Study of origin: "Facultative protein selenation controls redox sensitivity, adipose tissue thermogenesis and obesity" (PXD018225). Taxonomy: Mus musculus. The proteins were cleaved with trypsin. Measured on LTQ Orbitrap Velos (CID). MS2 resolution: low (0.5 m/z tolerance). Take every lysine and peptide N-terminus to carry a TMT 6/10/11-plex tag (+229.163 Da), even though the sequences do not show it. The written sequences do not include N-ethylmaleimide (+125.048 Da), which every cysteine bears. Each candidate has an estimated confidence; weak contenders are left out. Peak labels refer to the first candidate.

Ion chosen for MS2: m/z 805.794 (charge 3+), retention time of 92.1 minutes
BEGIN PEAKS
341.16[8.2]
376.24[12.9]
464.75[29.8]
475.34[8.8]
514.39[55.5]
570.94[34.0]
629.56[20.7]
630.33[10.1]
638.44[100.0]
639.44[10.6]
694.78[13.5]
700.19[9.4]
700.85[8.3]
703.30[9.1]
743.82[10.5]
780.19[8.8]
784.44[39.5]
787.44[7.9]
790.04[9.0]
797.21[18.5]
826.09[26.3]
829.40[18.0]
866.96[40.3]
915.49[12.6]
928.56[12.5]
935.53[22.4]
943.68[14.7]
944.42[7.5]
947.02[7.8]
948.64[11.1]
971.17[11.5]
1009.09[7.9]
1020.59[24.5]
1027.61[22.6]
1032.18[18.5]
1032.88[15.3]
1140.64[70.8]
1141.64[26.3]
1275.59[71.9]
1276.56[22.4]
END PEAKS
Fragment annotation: 376.24: y1, 475.34: y2, 638.44: y3, 935.53: y6, 1275.59: y9, 694.78: y10^2, 829.40: b7, 928.56: b8, 464.75: b8^2, 1027.61: b9, 1140.64: b10, 570.94: b10^2, 629.56: y9-H2O^2, 514.39: b9^2 or b4, 971.17: b17^2 or y16-H2O^2, 1020.59: b18^2 or y17-H2O^2, 639.44: y3 M+1, 1141.64: b10 M+1, 1276.56: y9 M+1
Peptide call: GAVGLSDVVIPENPEAYVK
Confidence: 99%
Formula: C104[13C]8H181N23[15N]2O33
Calculated monoisotopic mass: 2414.3463 Da
Bond coverage: 8 of 18
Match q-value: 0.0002
Precursor neutral mass: 2414.360 Da
Order taken from the database: G1-D7, P11-N13, P14-A16